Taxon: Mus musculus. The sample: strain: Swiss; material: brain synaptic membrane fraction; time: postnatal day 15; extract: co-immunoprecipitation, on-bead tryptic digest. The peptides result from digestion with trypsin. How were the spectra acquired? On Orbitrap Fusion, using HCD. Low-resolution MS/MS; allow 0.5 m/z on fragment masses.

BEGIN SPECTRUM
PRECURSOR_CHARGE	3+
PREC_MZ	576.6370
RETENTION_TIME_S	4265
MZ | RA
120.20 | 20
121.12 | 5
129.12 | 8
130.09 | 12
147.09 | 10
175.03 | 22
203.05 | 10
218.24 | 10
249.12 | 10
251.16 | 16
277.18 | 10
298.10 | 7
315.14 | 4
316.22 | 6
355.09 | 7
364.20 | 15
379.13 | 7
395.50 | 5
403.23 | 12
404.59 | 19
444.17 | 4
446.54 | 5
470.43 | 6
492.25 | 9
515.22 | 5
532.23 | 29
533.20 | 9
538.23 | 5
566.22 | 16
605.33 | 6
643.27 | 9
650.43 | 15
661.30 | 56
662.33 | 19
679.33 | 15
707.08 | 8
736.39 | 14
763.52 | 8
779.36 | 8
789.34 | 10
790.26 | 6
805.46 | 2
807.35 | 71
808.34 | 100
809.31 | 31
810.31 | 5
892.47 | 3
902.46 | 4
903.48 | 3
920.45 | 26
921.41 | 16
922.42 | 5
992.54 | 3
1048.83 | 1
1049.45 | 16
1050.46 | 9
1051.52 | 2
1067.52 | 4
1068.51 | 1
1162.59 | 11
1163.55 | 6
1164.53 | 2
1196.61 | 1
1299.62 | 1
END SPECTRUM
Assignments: 147.09 is y1; 218.24 is y2; 403.23 is y4; 532.23 is y5; 661.30 is y6; 808.34 is y7; 992.54 is y9; 1049.45 is y10; 1162.59 is y11; 1299.62 is y12; 650.43 is y12^2; 707.08 is y13^2; 763.52 is y14^2; 203.05 is b2; 316.22 is b3; 566.22 is b5; 679.33 is b6; 736.39 is b7; 920.45 is b9; 1067.52 is b10; 1196.61 is b11; 129.12 is y1-H2O; 130.09 is y1-NH3; 515.22 is y5-NH3; 643.27 is y6-H2O; 298.10 is b3-H2O; 789.34 is b8-H2O; 902.46 is b9-H2O; 175.03 is a2; 404.59 is b8^2 or y7^2; 807.35 is b8 or y15^2; 120.20 is imm F; 533.20 is y5 isotope; 662.33 is y6 isotope; 809.31 is y7 isotope; 903.48 is b9-H2O isotope; 1050.46 is y10 isotope; 1068.51 is b10 isotope; 1163.55 is y11 isotope
Candidates: {"DSIIHIGAIFEENAAK": "99%"}
Elemental formula: C77H122N20O25; Theoretical neutral mass: 1726.8890 Da; Precursor error: +0.1 ppm; Share of listed intensity explained: 79%; Backbone bonds with an ion: 12 of 15; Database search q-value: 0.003; Source protein: Glutamate receptor ionotropic, delta-1 (Grid1, Q61627); Residues: 21-36; Protein's organism: Mus musculus; Residues the ladder does not order: D1-S2, A8-I9, N13-A14